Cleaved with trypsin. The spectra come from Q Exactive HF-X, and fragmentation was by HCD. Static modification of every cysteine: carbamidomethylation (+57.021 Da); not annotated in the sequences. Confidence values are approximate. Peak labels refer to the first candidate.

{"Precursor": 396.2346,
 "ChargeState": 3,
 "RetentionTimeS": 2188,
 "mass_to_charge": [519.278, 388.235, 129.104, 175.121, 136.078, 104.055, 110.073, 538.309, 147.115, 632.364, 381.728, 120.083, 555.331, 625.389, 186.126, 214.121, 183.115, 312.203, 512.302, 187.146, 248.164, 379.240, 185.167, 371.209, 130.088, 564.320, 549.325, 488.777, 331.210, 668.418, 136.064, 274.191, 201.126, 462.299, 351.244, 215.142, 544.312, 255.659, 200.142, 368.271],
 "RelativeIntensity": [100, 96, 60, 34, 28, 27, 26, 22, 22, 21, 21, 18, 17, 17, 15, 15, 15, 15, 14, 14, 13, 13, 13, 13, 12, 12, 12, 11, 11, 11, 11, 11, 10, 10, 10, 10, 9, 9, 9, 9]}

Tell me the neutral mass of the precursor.
1185.682 Da, where the mass equals 3 times (m/z − 1.00728).

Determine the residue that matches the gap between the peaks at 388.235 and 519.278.
That is a gap of 131.043, so it matches methionine (M) (residue mass 131.040).

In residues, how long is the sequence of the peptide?
Peptide length = 10 residues.

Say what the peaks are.
175.121 y1, 274.191 y2, 388.235 y3, 519.278 y4, 632.364 y5, 544.312 y9++, 555.331 b5, 668.418 b6, 371.209 y3-NH3, 538.309 b5-NH3, 186.126 NV-CO internal, 214.121 NV internal, 104.055 imm M

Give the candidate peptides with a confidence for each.
VKNVNIMNVR, very strong

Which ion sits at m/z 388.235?
m/z 388.235 represents y3, namely the last 3 residues (NVR), charge 1+.